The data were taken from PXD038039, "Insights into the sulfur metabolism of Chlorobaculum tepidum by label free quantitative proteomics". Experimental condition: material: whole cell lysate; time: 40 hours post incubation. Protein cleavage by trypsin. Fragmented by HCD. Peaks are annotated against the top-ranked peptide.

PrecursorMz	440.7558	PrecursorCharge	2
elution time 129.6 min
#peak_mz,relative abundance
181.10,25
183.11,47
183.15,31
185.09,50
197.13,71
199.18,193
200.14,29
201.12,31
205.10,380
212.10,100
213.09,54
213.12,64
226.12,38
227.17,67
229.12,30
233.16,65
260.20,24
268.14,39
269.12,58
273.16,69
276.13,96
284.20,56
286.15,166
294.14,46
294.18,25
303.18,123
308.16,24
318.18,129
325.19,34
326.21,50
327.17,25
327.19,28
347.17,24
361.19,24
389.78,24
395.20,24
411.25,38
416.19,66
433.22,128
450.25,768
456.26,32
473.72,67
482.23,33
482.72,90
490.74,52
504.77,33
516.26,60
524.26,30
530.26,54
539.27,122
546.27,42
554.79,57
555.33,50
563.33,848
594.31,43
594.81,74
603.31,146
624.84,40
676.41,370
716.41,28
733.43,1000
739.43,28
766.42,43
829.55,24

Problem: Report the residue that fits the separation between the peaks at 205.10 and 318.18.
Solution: The spacing of 113.08 matches leucine or isoleucine (L/I), whose residue mass is 113.08.

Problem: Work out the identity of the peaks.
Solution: 303.18 (y2) | 450.25 (y3) | 563.33 (y4) | 676.41 (y5) | 733.43 (y6) | 205.10 (b2) | 318.18 (b3) | 286.15 (y2-NH3) | 433.22 (y3-NH3) | 716.41 (y6-NH3) | 199.18 (internal-LL-CO) | 227.17 (internal-LL) | 276.13 (internal-FQ) | 284.20 (internal-GLL)

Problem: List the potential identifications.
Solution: FGLLFQR
Estimated confidence: very high
Lower-ranked matches: nothing close